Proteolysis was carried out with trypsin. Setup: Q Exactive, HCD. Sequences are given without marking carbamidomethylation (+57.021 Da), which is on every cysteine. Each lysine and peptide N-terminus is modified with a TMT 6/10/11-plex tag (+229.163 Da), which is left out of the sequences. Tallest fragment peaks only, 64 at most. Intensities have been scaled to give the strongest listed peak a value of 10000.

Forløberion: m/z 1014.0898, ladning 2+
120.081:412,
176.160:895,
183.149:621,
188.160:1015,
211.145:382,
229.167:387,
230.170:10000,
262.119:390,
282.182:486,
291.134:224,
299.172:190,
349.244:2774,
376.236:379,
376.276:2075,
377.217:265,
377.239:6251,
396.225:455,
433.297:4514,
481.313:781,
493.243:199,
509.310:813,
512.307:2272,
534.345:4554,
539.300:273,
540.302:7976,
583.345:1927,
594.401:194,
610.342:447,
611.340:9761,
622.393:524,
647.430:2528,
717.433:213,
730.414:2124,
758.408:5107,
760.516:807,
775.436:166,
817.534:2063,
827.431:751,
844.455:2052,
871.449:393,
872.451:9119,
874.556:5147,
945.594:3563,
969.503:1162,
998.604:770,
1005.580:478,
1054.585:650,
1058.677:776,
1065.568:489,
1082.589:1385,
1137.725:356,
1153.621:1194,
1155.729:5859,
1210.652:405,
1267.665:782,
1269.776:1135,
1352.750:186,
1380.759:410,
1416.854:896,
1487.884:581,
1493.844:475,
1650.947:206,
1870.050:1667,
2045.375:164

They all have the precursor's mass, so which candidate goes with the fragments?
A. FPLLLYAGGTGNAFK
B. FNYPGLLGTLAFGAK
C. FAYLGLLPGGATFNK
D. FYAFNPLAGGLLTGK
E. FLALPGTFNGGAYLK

The answer is D. In terms of matched b and y ions, the counts are 3 for A, 3 for B, 5 for C, 26 for D and 3 for E.

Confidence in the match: firm, 99%
Explained peaks:
mz,ion
376.276,y1
433.297,y2
534.345,y3
647.430,y4
760.516,y5
817.534,y6
874.556,y7
945.594,y8
1058.677,y9
1155.729,y10
1269.776,y11
1416.854,y12
1487.884,y13
1650.947,y14
377.239,b1
540.302,b2
611.340,b3
758.408,b4
872.451,b5
969.503,b6
1082.589,b7
1153.621,b8
1210.652,b9
1267.665,b10
1380.759,b11
1493.844,b12
1137.725,y10-H2O
1065.568,b7-NH3
349.244,a1
512.307,a2
583.345,a3
730.414,a4
844.455,a5
1352.750,a11
1005.580,precursor-NH3++
183.149,int PL-CO
211.145,int PL
262.119,int FN
282.182,int PLA
299.172,int LAGG
396.225,int NPLA
509.310,int PLAGGL
120.081,immonium F
230.170,intact tag